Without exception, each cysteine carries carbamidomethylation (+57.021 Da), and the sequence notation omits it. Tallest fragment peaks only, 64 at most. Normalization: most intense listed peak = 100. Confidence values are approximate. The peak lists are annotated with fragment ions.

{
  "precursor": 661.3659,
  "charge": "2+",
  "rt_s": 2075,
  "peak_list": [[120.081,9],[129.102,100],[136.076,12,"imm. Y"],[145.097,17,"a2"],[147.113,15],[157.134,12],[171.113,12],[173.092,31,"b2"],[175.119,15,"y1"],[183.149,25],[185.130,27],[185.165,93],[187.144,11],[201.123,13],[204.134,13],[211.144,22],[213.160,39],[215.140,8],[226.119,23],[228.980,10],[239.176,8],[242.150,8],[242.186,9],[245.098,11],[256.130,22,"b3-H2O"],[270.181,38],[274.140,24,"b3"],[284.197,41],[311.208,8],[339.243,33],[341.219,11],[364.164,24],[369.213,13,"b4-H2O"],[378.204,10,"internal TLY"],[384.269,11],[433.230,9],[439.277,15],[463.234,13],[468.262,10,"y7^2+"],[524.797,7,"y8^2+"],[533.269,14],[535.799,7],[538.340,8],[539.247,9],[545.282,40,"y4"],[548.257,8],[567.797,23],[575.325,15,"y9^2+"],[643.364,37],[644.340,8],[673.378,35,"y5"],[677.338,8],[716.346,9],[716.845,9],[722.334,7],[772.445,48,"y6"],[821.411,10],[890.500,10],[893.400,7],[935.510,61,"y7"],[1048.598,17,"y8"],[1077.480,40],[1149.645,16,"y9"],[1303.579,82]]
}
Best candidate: TATLYVKPWSR
Confidence: confident, 99%
Runners-up: n/a
Calculated monoisotopic mass: 1320.7190 Da
Error: -1.3 ppm
Explained intensity: 29%
Cleavages seen: 7 of 10
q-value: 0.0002
Precursor neutral mass: 1320.717 Da
Stretches of unproven order: T1-A2, P8-S10

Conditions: Experimental condition: organism: Metallosphaera javensis; material: whole cells; treatment: none (host monoculture). Protease used: trypsin. The spectra come from Orbitrap Exploris 480, and fragmentation was by HCD.